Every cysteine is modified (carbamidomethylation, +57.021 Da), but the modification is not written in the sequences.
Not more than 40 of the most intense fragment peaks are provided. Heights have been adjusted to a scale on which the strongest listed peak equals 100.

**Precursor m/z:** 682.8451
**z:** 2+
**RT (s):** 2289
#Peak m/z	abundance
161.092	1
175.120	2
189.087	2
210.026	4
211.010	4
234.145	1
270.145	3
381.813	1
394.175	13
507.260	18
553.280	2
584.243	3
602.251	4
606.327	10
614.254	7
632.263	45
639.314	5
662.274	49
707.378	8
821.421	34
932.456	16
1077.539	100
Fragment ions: y2 +SK at 234.145, y3 +C at 394.175, y4 +I at 507.260, y5 +V at 606.327, y6 +T at 707.378, y7 +N at 821.421, y10 +GAQ at 1077.539, b2 +TS at 189.087, y8-NH3 at 932.456, b3-H2O at 270.145, a2 at 161.092
Candidates, best first:
* TSVGAQNTVICSK (very high, 99%)
Modified residues: only the fixed ones
Elemental formula: C55H97N17O21S
Calculated mass: 1363.6766 Da
Precursor mass error: -0.7 ppm
Explained intensity: 62%
Source protein: Epithelial cell adhesion molecule (EPCAM, P16422)
Residues: 49-61
Stretches of unproven order: T1-S2, G4-Q6, S12-K13

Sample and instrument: This one is from Homo sapiens. Sample details: clinical group: ovarian cancer metastasis; extract: ECM enrichment, urea solubilization, trypsin digest. The proteins had been digested by trypsin. Analysis was carried out on Q Exactive.